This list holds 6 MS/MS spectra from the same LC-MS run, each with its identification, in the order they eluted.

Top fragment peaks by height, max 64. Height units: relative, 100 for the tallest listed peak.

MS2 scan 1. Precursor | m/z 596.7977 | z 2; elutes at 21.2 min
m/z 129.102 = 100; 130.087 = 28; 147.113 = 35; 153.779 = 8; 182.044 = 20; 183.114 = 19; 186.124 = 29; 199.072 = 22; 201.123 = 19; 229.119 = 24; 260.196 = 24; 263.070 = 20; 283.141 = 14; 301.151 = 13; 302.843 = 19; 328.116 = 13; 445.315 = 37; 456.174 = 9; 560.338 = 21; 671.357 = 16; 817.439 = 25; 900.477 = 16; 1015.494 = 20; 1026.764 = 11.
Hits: {"IDM(ox)EQDGKIK": "confident"}
Bonds covered: 6 of 9
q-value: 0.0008
Peptide ends: one end was not made by the enzyme
Fragment assignments:
m/z 129.102 = 100 = y1-H2O; 130.087 = 28 = y1-NH3; 147.113 = 35 = y1; 153.779 = 8 = unassigned; 182.044 = 20 = unassigned; 183.114 = 19 = unassigned; 186.124 = 29 = unassigned; 199.072 = 22 = unassigned; 201.123 = 19 = a2; 229.119 = 24 = b2; 260.196 = 24 = y2; 263.070 = 20 = unassigned; 283.141 = 14 = unassigned; 301.151 = 13 = internal DGK; 302.843 = 19 = unassigned; 328.116 = 13 = unassigned; 445.315 = 37 = y4; 456.174 = 9 = unassigned; 560.338 = 21 = y5; 671.357 = 16 = unassigned; 817.439 = 25 = y7; 900.477 = 16 = y8-CH4SO; 1015.494 = 20 = unassigned; 1026.764 = 11 = unassigned.

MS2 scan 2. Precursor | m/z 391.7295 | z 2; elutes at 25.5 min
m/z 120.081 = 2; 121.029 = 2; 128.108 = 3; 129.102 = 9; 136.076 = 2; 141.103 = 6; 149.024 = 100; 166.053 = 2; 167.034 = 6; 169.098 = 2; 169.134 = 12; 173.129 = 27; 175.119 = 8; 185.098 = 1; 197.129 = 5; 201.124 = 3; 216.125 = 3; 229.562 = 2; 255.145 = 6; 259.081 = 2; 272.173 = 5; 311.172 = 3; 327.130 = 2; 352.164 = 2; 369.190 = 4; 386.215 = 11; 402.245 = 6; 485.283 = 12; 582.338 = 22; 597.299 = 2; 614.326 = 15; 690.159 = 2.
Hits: {"SIPVNPR": "confident"}
Bonds covered: 5 of 6
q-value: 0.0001
Peptide ends: one end was not made by the enzyme
Fragment assignments:
m/z 120.081 = 2 = unassigned; 121.029 = 2 = unassigned; 128.108 = 3 = unassigned; 129.102 = 9 = unassigned; 136.076 = 2 = unassigned; 141.103 = 6 = unassigned; 149.024 = 100 = unassigned; 166.053 = 2 = unassigned; 167.034 = 6 = unassigned; 169.098 = 2 = unassigned; 169.134 = 12 = unassigned; 173.129 = 27 = a2; 175.119 = 8 = y1; 185.098 = 1 = unassigned; 197.129 = 5 = unassigned; 201.124 = 3 = b2; 216.125 = 3 = unassigned; 229.562 = 2 = unassigned; 255.145 = 6 = y2-NH3; 259.081 = 2 = unassigned; 272.173 = 5 = y2; 311.172 = 3 = internal PVN; 327.130 = 2 = unassigned; 352.164 = 2 = unassigned; 369.190 = 4 = y3-NH3; 386.215 = 11 = y3; 402.245 = 6 = unassigned; 485.283 = 12 = y4; 582.338 = 22 = y5; 597.299 = 2 = unassigned; 614.326 = 15 = unassigned; 690.159 = 2 = unassigned.

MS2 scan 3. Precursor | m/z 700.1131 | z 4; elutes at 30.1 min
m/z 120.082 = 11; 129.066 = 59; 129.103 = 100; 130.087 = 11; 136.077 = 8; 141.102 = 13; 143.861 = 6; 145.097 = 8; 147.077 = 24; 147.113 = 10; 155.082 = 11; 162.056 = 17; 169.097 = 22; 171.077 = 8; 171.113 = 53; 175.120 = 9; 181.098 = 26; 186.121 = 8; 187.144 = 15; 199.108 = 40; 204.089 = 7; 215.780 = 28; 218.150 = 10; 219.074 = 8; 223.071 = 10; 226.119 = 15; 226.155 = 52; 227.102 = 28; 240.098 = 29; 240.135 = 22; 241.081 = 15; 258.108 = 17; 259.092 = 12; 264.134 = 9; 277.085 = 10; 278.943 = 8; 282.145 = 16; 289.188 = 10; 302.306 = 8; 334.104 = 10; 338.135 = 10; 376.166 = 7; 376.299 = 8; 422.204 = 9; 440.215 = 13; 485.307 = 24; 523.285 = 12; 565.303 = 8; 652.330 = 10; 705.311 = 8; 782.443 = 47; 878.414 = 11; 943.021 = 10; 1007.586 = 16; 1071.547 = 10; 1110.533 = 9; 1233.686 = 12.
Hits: {"EQPTPTTSAPEPKAEPEPKPAEPVAAK": "fairly confident"}
Bonds covered: 9 of 26
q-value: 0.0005
Peptide ends: one end was not made by the enzyme
Fragment assignments:
m/z 120.082 = 11 = unassigned; 129.066 = 59 = unassigned; 129.103 = 100 = y1-H2O; 130.087 = 11 = y1-NH3; 136.077 = 8 = unassigned; 141.102 = 13 = unassigned; 143.861 = 6 = unassigned; 145.097 = 8 = y3++; 147.077 = 24 = unassigned; 147.113 = 10 = y1; 155.082 = 11 = unassigned; 162.056 = 17 = unassigned; 169.097 = 22 = unassigned; 171.077 = 8 = unassigned; 171.113 = 53 = unassigned; 175.120 = 9 = unassigned; 181.098 = 26 = unassigned; 186.121 = 8 = y4-NH3++; 187.144 = 15 = unassigned; 199.108 = 40 = unassigned; 204.089 = 7 = unassigned; 215.780 = 28 = unassigned; 218.150 = 10 = y2; 219.074 = 8 = unassigned; 223.071 = 10 = unassigned; 226.119 = 15 = unassigned; 226.155 = 52 = unassigned; 227.102 = 28 = unassigned; 240.098 = 29 = b2-H2O; 240.135 = 22 = unassigned; 241.081 = 15 = b2-NH3; 258.108 = 17 = b2; 259.092 = 12 = unassigned; 264.134 = 9 = unassigned; 277.085 = 10 = unassigned; 278.943 = 8 = unassigned; 282.145 = 16 = unassigned; 289.188 = 10 = y3; 302.306 = 8 = unassigned; 334.104 = 10 = unassigned; 338.135 = 10 = b3-NH3; 376.166 = 7 = unassigned; 376.299 = 8 = unassigned; 422.204 = 9 = unassigned; 440.215 = 13 = unassigned; 485.307 = 24 = y5; 523.285 = 12 = internal PEPKA; 565.303 = 8 = internal PAEPVA; 652.330 = 10 = internal PEPKAE; 705.311 = 8 = unassigned; 782.443 = 47 = y8; 878.414 = 11 = unassigned; 943.021 = 10 = y18++; 1007.586 = 16 = y10; 1071.547 = 10 = unassigned; 1110.533 = 9 = unassigned; 1233.686 = 12 = y12.

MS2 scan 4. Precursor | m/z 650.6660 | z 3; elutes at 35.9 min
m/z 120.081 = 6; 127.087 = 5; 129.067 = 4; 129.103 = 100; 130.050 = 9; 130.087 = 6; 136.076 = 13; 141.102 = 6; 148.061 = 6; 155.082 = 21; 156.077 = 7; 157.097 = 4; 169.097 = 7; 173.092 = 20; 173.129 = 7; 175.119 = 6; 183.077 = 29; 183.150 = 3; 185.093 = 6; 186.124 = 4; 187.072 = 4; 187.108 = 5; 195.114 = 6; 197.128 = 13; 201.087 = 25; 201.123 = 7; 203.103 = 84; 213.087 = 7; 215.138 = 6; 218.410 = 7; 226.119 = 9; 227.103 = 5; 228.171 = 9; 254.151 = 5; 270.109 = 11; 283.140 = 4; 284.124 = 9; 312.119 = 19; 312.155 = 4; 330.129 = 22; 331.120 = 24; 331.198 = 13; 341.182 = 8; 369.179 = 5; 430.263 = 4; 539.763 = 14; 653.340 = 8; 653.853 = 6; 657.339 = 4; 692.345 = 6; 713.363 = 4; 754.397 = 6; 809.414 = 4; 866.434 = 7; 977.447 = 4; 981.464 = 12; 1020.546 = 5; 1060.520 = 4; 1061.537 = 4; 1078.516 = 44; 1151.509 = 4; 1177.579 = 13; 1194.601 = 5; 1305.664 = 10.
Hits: {"EAEIPPERETVGPDVKPS": "fairly confident"}
Bonds covered: 7 of 17
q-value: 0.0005
Peptide ends: one end was not made by the enzyme
Fragment assignments:
m/z 120.081 = 6 = unassigned; 127.087 = 5 = unassigned; 129.067 = 4 = unassigned; 129.103 = 100 = unassigned; 130.050 = 9 = unassigned; 130.087 = 6 = unassigned; 136.076 = 13 = unassigned; 141.102 = 6 = unassigned; 148.061 = 6 = unassigned; 155.082 = 21 = unassigned; 156.077 = 7 = unassigned; 157.097 = 4 = y3-H2O++; 169.097 = 7 = unassigned; 173.092 = 20 = a2; 173.129 = 7 = unassigned; 175.119 = 6 = unassigned; 183.077 = 29 = b2-H2O; 183.150 = 3 = unassigned; 185.093 = 6 = y2-H2O; 186.124 = 4 = unassigned; 187.072 = 4 = unassigned; 187.108 = 5 = unassigned; 195.114 = 6 = unassigned; 197.128 = 13 = unassigned; 201.087 = 25 = b2; 201.123 = 7 = unassigned; 203.103 = 84 = y2; 213.087 = 7 = unassigned; 215.138 = 6 = unassigned; 218.410 = 7 = unassigned; 226.119 = 9 = unassigned; 227.103 = 5 = unassigned; 228.171 = 9 = unassigned; 254.151 = 5 = internal VGP; 270.109 = 11 = internal GPD; 283.140 = 4 = unassigned; 284.124 = 9 = unassigned; 312.119 = 19 = b3-H2O; 312.155 = 4 = internal PDV; 330.129 = 22 = b3; 331.120 = 24 = unassigned; 331.198 = 13 = y3; 341.182 = 8 = y7-H2O++; 369.179 = 5 = internal VGPD; 430.263 = 4 = y4; 539.763 = 14 = unassigned; 653.340 = 8 = unassigned; 653.853 = 6 = unassigned; 657.339 = 4 = y12++; 692.345 = 6 = unassigned; 713.363 = 4 = unassigned; 754.397 = 6 = y14++; 809.414 = 4 = unassigned; 866.434 = 7 = unassigned; 977.447 = 4 = unassigned; 981.464 = 12 = unassigned; 1020.546 = 5 = unassigned; 1060.520 = 4 = unassigned; 1061.537 = 4 = unassigned; 1078.516 = 44 = unassigned; 1151.509 = 4 = unassigned; 1177.579 = 13 = unassigned; 1194.601 = 5 = unassigned; 1305.664 = 10 = unassigned.

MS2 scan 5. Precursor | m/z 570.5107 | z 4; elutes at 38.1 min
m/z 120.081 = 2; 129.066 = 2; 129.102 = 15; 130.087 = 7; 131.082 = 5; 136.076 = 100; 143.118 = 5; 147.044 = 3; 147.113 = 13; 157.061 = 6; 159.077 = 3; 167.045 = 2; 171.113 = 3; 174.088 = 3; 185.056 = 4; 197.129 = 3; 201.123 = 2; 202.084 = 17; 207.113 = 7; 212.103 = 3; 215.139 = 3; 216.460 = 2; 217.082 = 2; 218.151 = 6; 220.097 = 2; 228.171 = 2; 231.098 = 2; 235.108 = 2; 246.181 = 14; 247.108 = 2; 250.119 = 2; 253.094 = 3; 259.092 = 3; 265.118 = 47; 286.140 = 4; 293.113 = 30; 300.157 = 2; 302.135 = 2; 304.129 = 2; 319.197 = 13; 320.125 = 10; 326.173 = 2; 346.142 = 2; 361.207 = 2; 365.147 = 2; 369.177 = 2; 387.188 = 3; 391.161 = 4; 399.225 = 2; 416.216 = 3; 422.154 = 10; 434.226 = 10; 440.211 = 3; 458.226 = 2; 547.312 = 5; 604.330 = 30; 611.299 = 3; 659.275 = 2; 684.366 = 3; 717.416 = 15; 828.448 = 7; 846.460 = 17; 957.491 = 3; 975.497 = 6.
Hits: {"SNYASAVEDHYKDDHSVDVK": "fairly confident"}
Bonds covered: 7 of 19
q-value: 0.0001
Peptide ends: one end was not made by the enzyme
Fragment assignments:
m/z 120.081 = 2 = unassigned; 129.066 = 2 = unassigned; 129.102 = 15 = y1-H2O; 130.087 = 7 = y1-NH3; 131.082 = 5 = unassigned; 136.076 = 100 = immonium Y; 143.118 = 5 = unassigned; 147.044 = 3 = unassigned; 147.113 = 13 = y1; 157.061 = 6 = unassigned; 159.077 = 3 = unassigned; 167.045 = 2 = unassigned; 171.113 = 3 = unassigned; 174.088 = 3 = a2; 185.056 = 4 = b2-NH3; 197.129 = 3 = unassigned; 201.123 = 2 = unassigned; 202.084 = 17 = b2; 207.113 = 7 = unassigned; 212.103 = 3 = unassigned; 215.139 = 3 = unassigned; 216.460 = 2 = unassigned; 217.082 = 2 = unassigned; 218.151 = 6 = unassigned; 220.097 = 2 = unassigned; 228.171 = 2 = y2-H2O; 231.098 = 2 = unassigned; 235.108 = 2 = unassigned; 246.181 = 14 = y2; 247.108 = 2 = unassigned; 250.119 = 2 = unassigned; 253.094 = 3 = unassigned; 259.092 = 3 = unassigned; 265.118 = 47 = unassigned; 286.140 = 4 = unassigned; 293.113 = 30 = unassigned; 300.157 = 2 = internal AVE; 302.135 = 2 = internal SVD; 304.129 = 2 = unassigned; 319.197 = 13 = unassigned; 320.125 = 10 = unassigned; 326.173 = 2 = unassigned; 346.142 = 2 = unassigned; 361.207 = 2 = y3; 365.147 = 2 = b3; 369.177 = 2 = unassigned; 387.188 = 3 = internal SAVE; 391.161 = 4 = unassigned; 399.225 = 2 = unassigned; 416.216 = 3 = unassigned; 422.154 = 10 = unassigned; 434.226 = 10 = unassigned; 440.211 = 3 = unassigned; 458.226 = 2 = unassigned; 547.312 = 5 = y5; 604.330 = 30 = unassigned; 611.299 = 3 = unassigned; 659.275 = 2 = unassigned; 684.366 = 3 = y6; 717.416 = 15 = unassigned; 828.448 = 7 = unassigned; 846.460 = 17 = unassigned; 957.491 = 3 = unassigned; 975.497 = 6 = unassigned.

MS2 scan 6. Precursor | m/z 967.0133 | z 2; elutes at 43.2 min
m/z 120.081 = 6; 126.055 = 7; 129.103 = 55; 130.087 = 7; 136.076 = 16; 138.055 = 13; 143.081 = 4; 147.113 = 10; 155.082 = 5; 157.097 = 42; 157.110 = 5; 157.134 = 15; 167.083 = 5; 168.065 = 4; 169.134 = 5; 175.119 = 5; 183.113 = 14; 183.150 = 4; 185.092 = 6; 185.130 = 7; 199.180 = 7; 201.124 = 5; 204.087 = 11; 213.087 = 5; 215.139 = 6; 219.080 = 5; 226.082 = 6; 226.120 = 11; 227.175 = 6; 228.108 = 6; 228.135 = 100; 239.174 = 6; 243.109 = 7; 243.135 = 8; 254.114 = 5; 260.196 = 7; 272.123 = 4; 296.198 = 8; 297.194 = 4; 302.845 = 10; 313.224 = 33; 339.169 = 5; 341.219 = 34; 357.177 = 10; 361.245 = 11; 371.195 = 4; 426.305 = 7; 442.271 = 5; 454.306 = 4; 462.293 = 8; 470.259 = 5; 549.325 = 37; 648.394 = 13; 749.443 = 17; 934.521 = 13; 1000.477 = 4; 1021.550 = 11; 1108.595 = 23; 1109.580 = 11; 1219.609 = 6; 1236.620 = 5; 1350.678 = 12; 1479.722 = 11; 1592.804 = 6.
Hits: {"GVAIIENQSSGQTVSTTLK": "confident"}
Bonds covered: 15 of 18
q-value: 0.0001
Peptide ends: one end was not made by the enzyme
Fragment assignments:
m/z 120.081 = 6 = unassigned; 126.055 = 7 = unassigned; 129.103 = 55 = a2; 130.087 = 7 = y1-NH3; 136.076 = 16 = unassigned; 138.055 = 13 = unassigned; 143.081 = 4 = unassigned; 147.113 = 10 = y1; 155.082 = 5 = unassigned; 157.097 = 42 = b2; 157.110 = 5 = unassigned; 157.134 = 15 = internal AI-CO; 167.083 = 5 = unassigned; 168.065 = 4 = unassigned; 169.134 = 5 = unassigned; 175.119 = 5 = unassigned; 183.113 = 14 = internal TV-H2O; 183.150 = 4 = unassigned; 185.092 = 6 = unassigned; 185.130 = 7 = internal AI; 199.180 = 7 = internal II-CO; 201.124 = 5 = internal TV; 204.087 = 11 = unassigned; 213.087 = 5 = unassigned; 215.139 = 6 = internal TL; 219.080 = 5 = unassigned; 226.082 = 6 = unassigned; 226.120 = 11 = unassigned; 227.175 = 6 = internal II; 228.108 = 6 = unassigned; 228.135 = 100 = b3; 239.174 = 6 = unassigned; 243.109 = 7 = internal NQ; 243.135 = 8 = internal IE; 254.114 = 5 = unassigned; 260.196 = 7 = y2; 272.123 = 4 = unassigned; 296.198 = 8 = unassigned; 297.194 = 4 = unassigned; 302.845 = 10 = unassigned; 313.224 = 33 = a4; 339.169 = 5 = internal IEN-H2O; 341.219 = 34 = b4; 357.177 = 10 = internal IEN; 361.245 = 11 = y3; 371.195 = 4 = unassigned; 426.305 = 7 = a5; 442.271 = 5 = unassigned; 454.306 = 4 = b5; 462.293 = 8 = y4; 470.259 = 5 = internal IIEN; 549.325 = 37 = y5; 648.394 = 13 = y6; 749.443 = 17 = y7; 934.521 = 13 = y9; 1000.477 = 4 = unassigned; 1021.550 = 11 = y10; 1108.595 = 23 = y11; 1109.580 = 11 = unassigned; 1219.609 = 6 = y12-NH3; 1236.620 = 5 = unassigned; 1350.678 = 12 = y13; 1479.722 = 11 = y14; 1592.804 = 6 = y15.

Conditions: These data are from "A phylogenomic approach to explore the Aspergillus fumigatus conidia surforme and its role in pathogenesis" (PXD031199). The sample: material: conidial surface peptides (trypsin shaving); medium: potato dextrose agar. Digestion enzyme: trypsin. Instrument of acquisition: Q Exactive HF.